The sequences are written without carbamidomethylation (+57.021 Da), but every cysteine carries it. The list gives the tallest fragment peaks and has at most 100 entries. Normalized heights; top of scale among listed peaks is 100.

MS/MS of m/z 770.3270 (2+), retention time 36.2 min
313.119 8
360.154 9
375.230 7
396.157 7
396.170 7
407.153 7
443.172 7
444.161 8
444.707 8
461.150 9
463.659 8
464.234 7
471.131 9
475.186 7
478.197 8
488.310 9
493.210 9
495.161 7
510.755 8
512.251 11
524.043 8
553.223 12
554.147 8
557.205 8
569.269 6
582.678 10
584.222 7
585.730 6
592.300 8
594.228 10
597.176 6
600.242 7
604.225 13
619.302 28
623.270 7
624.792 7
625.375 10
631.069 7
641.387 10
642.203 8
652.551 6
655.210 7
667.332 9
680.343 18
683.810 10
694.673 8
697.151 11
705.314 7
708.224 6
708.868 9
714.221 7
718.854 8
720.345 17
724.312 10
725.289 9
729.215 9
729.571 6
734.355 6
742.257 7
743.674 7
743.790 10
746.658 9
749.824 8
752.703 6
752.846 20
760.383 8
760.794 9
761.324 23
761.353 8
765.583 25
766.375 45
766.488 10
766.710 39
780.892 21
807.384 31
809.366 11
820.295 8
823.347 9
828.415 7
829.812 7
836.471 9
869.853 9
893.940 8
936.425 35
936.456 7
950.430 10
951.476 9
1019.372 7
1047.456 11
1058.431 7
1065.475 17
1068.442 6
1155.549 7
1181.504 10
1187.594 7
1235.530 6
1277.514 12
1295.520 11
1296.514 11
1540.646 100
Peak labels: {"619.302": "y5", "720.345": "y6 +T", "807.384": "y7 +S", "936.425": "y8 +E", "1065.475": "y9 +E", "1295.520": "y11 +DD", "360.154": "b3 +MLD", "475.186": "b4 +D", "604.225": "b5 +E", "820.295": "b7 +ES", "1047.456": "y9-H2O", "1277.514": "y11-H2O", "761.324": "p-H2O++", "1296.514": "y11 iso1"}
Shortlist: {"MLDDEESTDSELR": "99%"}
Precursor mass error: -0.8 ppm | Cleavages seen: 7 of 12 | Observed mass: 1538.639 Da

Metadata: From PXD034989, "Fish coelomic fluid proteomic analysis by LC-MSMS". The proteins were cleaved with trypsin. Instrument: timsTOF Pro.